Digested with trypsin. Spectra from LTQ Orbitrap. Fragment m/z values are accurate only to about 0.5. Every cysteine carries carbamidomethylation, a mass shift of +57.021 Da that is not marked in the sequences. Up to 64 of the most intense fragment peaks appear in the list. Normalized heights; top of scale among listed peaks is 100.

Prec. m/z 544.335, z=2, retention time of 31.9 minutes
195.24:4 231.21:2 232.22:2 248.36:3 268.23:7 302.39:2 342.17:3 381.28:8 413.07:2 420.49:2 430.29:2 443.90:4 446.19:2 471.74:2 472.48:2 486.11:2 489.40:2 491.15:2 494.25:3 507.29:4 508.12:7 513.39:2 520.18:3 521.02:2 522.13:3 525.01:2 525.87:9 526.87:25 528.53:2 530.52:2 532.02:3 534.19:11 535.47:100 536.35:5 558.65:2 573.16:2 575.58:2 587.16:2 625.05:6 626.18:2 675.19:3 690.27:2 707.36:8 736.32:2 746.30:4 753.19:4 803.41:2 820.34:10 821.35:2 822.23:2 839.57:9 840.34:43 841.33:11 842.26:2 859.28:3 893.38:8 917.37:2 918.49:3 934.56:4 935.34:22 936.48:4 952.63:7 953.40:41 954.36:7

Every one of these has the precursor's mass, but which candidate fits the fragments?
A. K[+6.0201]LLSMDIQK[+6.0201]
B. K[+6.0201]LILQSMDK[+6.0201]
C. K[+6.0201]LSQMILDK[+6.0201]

It's C: K[+6.0201]LSQMILDK[+6.0201].

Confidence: 99%
Matched peaks: y2+ 268.23; y3+ 381.28; y4+ 494.25; precursor-H2O++ 535.47; b6+ 707.36; y6-NH3+ 736.32; y6+ 753.19; b7+ 820.34; b7+ iso1 821.35; y7-H2O+ 822.23; y7+ 840.34; y7+ iso1 841.33; b8-H2O+ 917.37; b8-NH3+ 918.49; b8+ 935.34; y8+ 953.40; y8+ iso1 954.36